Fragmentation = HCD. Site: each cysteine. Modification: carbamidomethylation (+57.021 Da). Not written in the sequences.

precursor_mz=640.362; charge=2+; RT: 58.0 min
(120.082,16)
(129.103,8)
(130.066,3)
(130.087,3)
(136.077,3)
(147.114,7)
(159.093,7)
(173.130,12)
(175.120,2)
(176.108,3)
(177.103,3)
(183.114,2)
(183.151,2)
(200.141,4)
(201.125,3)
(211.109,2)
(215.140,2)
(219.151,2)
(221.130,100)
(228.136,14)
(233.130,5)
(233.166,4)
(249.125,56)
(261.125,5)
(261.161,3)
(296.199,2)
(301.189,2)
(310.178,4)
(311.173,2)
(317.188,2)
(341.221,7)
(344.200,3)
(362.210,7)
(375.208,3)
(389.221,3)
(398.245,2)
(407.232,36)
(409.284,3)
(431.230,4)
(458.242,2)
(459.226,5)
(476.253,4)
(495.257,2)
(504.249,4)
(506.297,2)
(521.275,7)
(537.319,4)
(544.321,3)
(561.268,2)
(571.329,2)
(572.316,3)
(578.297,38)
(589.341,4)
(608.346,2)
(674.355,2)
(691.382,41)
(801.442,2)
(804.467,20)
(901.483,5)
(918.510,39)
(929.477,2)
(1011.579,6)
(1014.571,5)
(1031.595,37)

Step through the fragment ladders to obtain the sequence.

Precursor: m/z 640.362; charge: 2+; neutral mass: 1278.709 Da.

y ions read from the C-terminal end; the starting point is water plus a proton (19.018):
y1 147.114: +128.096 = K
y2 310.178: +163.064 = Y
y3 407.232: +97.054 = P
y4 521.275: +114.043 = N
y5 578.297: +57.022 = G
y6 691.382: +113.085 = L/I
y7 804.467: +113.085 = L/I
y8 918.510: +114.043 = N
y9 1031.595: +113.085 = L/I
From the final y ion to the whole peptide (MH+): 248.12 = a gap that fits F + T (order open)

b series read N-terminus first; origin at a proton (1.007):
b2 249.125: +248.118 = a gap that fits F + T (order open)
b3 362.210: +113.085 = L/I
b4 476.253: +114.043 = N
b5 589.341: +113.088 = L/I

Putting the steps together: <gap 248.118>LNLLGNPYK. This is not a full sequence. Leu and Ile weigh the same, so both are written L.

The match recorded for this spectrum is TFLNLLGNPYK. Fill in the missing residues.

TF weighs 248.116, for the gap of 248.118.
The whole peptide comes to 1278.697 Da, against 1278.709 measured.

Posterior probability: 99%
Explained peaks: 120.082: immonium F; 129.103: y1-H2O; 130.087: y1-NH3; 136.077: immonium Y; 147.114: y1; 200.141: int(LN-CO); 221.130: a2; 228.136: int(LN); 233.130: int(PY-CO); 233.166: int(FL-CO); 249.125: b2; 261.125: int(PY); 261.161: int(FL); 310.178: y2; 341.221: int(LNL); 344.200: b3-H2O; 362.210: b3; 375.208: int(FLN); 389.221: y3-H2O; 398.245: int(NLLG); 407.232: y3; 458.242: b4-H2O; 459.226: b4-NH3; 476.253: b4; 504.249: y4-NH3; 521.275: y4; 561.268: y5-NH3; 571.329: b5-H2O; 572.316: b5-NH3; 578.297: y5; 589.341: b5; 674.355: y6-NH3; 691.382: y6; 804.467: y7; 901.483: y8-NH3; 918.510: y8; 1014.571: y9-NH3; 1031.595: y9